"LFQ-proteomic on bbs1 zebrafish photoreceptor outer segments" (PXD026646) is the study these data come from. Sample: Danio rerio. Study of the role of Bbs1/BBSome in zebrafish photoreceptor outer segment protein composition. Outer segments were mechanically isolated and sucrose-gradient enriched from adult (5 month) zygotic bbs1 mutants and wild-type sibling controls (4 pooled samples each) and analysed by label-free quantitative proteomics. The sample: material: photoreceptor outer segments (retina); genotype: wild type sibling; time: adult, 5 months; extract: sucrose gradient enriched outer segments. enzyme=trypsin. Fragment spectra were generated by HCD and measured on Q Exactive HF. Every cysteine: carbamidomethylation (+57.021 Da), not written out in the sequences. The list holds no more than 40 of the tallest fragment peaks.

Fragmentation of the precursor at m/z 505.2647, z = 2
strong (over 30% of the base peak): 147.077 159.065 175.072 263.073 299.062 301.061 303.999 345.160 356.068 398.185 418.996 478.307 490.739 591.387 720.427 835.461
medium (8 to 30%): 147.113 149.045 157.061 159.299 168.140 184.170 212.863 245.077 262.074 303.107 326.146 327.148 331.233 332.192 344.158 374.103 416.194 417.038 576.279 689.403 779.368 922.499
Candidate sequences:
  SSDELFAIK: 99%
Mods: none
Molecular formula: C45H72N10O16
Precursor error: +2.0 ppm
Cleavages seen: 7 of 8
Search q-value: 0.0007
Protein match: Protein kinase C (prkcaa, A0A8M9PM31)
Location: 367-375
Residues the ladder does not order: A7-I8
Identified fragments:
mz,ion
147.077,a2
147.113,y1
157.061,b2-H2O
175.072,b2
331.233,y3
478.307,y4
591.387,y5
720.427,y6
835.461,y7
922.499,y8